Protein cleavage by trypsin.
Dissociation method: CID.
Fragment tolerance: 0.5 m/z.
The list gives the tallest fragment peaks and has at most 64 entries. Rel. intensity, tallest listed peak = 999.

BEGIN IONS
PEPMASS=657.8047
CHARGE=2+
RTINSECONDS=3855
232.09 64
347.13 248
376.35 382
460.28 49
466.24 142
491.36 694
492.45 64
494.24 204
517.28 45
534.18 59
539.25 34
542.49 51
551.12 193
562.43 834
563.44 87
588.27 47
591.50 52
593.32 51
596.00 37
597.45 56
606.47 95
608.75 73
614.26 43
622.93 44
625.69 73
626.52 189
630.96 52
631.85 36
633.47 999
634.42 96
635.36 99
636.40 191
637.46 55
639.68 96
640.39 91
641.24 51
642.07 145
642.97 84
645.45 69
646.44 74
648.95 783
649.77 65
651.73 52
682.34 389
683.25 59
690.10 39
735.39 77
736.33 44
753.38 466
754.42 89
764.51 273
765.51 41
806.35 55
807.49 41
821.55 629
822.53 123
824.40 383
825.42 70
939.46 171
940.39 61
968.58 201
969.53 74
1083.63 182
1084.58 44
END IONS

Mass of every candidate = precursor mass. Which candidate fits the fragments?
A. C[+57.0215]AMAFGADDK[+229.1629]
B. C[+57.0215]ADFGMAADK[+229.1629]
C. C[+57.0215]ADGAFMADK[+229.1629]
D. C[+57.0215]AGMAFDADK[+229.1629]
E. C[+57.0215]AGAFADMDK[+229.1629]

Select B (C[+57.0215]ADFGMAADK[+229.1629]). Matches (b and y ions) = 8 for A, 17 for B, 11 for C, 9 for D and 7 for E.

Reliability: very high, 99%
Fragment annotation: b_2 232.09, b_3 347.13, y_1 376.35, a_4 466.24, y_2 491.36, y_2 isotope 492.45, b_4 494.24, y_8++ 542.49, y_3 562.43, y_3 isotope 563.44, y_4 633.47, y_4 isotope 634.42, prec-H2O++ 648.95, b_6 682.34, b_6 isotope 683.25, b_7-H2O 735.39, b_7-H2O isotope 736.33, b_7 753.38, b_7 isotope 754.42, y_5 764.51, y_5 isotope 765.51, b_8-H2O 806.35, y_6 821.55, y_6 isotope 822.53, b_8 824.40, b_8 isotope 825.42, b_9 939.46, b_9 isotope 940.39, y_7 968.58, y_7 isotope 969.53, y_8 1083.63, y_8 isotope 1084.58